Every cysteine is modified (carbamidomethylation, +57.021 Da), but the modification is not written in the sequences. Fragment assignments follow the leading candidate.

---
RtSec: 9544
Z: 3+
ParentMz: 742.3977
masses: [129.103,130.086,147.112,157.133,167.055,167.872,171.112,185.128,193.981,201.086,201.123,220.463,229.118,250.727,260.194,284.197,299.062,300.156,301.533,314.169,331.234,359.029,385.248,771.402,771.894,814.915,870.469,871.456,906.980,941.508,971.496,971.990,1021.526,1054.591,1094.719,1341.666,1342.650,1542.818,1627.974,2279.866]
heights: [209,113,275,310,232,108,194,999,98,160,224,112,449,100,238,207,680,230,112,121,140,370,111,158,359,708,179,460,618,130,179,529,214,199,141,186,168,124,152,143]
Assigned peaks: y1+ 147.112, y2+ 260.194, y3+ 331.234, y7+ 870.469, y8+ 941.508, y9+ 1054.591, y12+ 1341.666, y14++ 771.402, y15++ 814.915, y16++ 871.456, y17++ 906.980, y18++ 971.496, b2+ 185.128, b3+ 284.197, y1-H2O+ 129.103, y1-NH3+ 130.086, a2+ 157.133, internal AV 171.112, internal EA 201.086, internal LS 201.123, internal VE 229.118, internal AVE 300.156, internal EAL 314.169
Likeliest peptide: LAVEALSSLDGDLAGRYYALK
Confidence: 0.99
Mods: none
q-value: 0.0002
Taxon: Homo sapiens
Measured neutral mass: 2224.171 Da

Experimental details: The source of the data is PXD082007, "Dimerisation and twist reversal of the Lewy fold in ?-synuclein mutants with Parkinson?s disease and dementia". Sample organism: Homo sapiens. Conditions of this sample: material: brain; extract: sarkosyl-insoluble fraction; clinical group: Parkinson's disease; method: label-free LC-MS/MS, Q Exactive Plus. Proteins were digested with trypsin. Note that fragmentation was by HCD.